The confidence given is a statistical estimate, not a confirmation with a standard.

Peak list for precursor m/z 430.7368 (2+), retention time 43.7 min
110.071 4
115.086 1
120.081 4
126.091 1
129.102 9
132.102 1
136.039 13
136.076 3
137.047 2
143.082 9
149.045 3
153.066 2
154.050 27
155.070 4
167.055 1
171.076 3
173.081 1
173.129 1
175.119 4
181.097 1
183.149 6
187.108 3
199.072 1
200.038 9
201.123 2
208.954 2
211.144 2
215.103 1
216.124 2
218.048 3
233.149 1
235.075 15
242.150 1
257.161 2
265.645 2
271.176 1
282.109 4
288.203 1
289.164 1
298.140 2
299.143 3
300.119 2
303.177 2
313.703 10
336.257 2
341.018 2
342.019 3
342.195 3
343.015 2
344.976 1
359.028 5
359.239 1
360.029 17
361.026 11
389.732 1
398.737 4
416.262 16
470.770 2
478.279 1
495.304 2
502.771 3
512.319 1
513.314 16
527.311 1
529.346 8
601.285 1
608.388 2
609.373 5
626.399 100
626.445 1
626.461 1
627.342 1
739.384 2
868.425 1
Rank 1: SM[Oxidation]PLGARI (prob. 0.99)
Modifications: oxidation on M2
Molecular formula: C36H65N11O11S
Share of listed intensity explained: 45%
Bonds covered: 6 of 7
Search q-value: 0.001
Protein: Cytochrome c oxidase assembly factor 1 homolog (COA1, Q9GZY4)
Observed mass: 859.459 Da
Stretches of unproven order: S1-M2
What each peak is: 132.102 = y1 +I, 288.203 = y2 +R, 359.239 = y3 +A, 416.262 = y4 +G, 529.346 = y5 +L, 626.399 = y6 +P, 313.703 = y6++, 235.075 = b2 +SM[Oxidation], 271.176 = y2-NH3, 512.319 = y5-NH3, 609.373 = y6-NH3, 171.076 = b2-CH4SO, 398.737 = p-CH4SO++, 183.149 = PL-CO internal, 211.144 = PL internal, 242.150 = LGA internal, 495.304 = PLGAR internal

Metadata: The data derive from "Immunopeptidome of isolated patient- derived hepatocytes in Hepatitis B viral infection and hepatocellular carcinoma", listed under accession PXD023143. Organism of origin: Homo sapiens. Sample details: extract: HLA-I bound peptides (immunoprecipitation). Protease digestion: not performed. How were the spectra acquired? On Orbitrap Fusion Lumos, using HCD.